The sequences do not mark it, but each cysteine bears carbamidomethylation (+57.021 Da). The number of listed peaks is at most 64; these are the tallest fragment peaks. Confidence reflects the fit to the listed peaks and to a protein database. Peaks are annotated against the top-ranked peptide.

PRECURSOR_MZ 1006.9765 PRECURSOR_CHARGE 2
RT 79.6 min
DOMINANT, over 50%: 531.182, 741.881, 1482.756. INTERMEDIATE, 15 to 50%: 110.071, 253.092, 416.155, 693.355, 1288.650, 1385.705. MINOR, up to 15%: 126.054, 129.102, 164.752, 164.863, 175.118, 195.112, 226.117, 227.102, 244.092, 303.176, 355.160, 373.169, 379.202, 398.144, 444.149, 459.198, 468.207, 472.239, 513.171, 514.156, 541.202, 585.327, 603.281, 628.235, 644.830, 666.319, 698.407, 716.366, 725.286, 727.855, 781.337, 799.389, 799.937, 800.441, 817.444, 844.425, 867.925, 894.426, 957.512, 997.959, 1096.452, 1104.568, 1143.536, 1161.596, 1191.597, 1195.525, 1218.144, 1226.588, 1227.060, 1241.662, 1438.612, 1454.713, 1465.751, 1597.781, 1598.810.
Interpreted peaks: 110.07 is immonium H, 175.12 is y(1), 195.11 is int. PP, 253.09 is int. HD, 398.14 is b(3)-H2O, 416.16 is b(3), 513.17 is b(4)-H2O, 531.18 is b(4), 628.24 is b(5), 644.83 is y(12)(2+), 666.32 is y(6), 693.36 is y(13)(2+), 725.29 is b(6), 741.88 is y(14)(2+), 799.39 is y(15)(2+), 867.93 is y(16)(2+), 894.43 is y(8), 997.96 is p-H2O(2+), 1104.57 is y(10), 1191.60 is y(11), 1288.65 is y(12), 1385.71 is y(13), 1482.76 is y(14), 1597.78 is y(15)
Rank 1: DYHDPPPSPLIDASEFGR (90%)
Modifications: none; Molecular formula: C90H129N23O30; Precursor error: +5.4 ppm; Bond coverage: 10 of 17; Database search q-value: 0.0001; Precursor neutral mass: 2011.938 Da; Order taken from the database: D1-Y2, P9-L10, I11-D12, A13-G17

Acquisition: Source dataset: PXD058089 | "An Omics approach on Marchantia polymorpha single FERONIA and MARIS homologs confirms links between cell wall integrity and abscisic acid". Organism(s): Marchantia polymorpha. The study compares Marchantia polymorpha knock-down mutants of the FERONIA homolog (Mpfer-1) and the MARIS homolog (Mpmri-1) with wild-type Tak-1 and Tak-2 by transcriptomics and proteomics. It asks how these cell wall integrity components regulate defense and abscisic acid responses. The sample: run type: fraction series; material: thallus with rhizoids; pooled conditions: Tak-1, Tak-2, Mpfer-1, Mpmri-1; extract: strong cation exchange fractionation; fraction: SCX fraction 7. For digestion, trypsin was used. The mass spectrometer used was Q Exactive Plus, with HCD as the fragmentation method.